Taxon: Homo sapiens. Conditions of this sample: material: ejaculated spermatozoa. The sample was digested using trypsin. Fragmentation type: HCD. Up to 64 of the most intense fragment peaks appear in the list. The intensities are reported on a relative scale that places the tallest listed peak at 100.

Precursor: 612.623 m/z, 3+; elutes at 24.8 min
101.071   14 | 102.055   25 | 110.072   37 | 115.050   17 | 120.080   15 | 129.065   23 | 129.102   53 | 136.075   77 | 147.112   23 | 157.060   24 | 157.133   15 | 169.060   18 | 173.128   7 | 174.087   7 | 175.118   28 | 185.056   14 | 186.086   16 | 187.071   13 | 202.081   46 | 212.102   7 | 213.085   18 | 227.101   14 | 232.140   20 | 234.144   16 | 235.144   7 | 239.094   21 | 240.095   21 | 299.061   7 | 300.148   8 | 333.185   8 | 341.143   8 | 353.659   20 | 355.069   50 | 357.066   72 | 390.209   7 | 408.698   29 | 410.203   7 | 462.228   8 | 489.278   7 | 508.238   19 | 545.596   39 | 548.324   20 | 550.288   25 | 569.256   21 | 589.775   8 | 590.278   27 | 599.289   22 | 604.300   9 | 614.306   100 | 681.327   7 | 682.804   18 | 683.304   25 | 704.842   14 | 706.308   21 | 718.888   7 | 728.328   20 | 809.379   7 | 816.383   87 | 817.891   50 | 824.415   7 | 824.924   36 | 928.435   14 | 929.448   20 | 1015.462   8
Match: SNPENLDHLPDDEKGR, probability 0.90
Modified residues: none | Elemental formula: C75H118N24O30 | Monoisotopic mass: 1834.8446 Da | Share of listed intensity explained: 31% | Cleavages seen: 7 of 15 | Source protein: Ubiquitin carboxyl-terminal hydrolase 2 (USP2, O75604) | Species: Homo sapiens | Measured neutral mass: 1834.847 Da | Stretches of unproven order: S1-N2, P3-E4, N5-L9, P10-D11, E13-K14
Ion assignments: y7 at 816.38; y14++ at 817.89; b2 at 202.08; y14+++ at 545.60; imm H at 110.07; y7++ at 408.70; y1 at 175.12; imm E at 102.06; PENLD internal at 569.26; y2 at 232.14; b2-NH3 at 185.06; y12++ at 704.84; y5 at 604.30; NPE internal at 341.14; a2 at 174.09; y4 at 489.28; y14-NH3++ at 809.38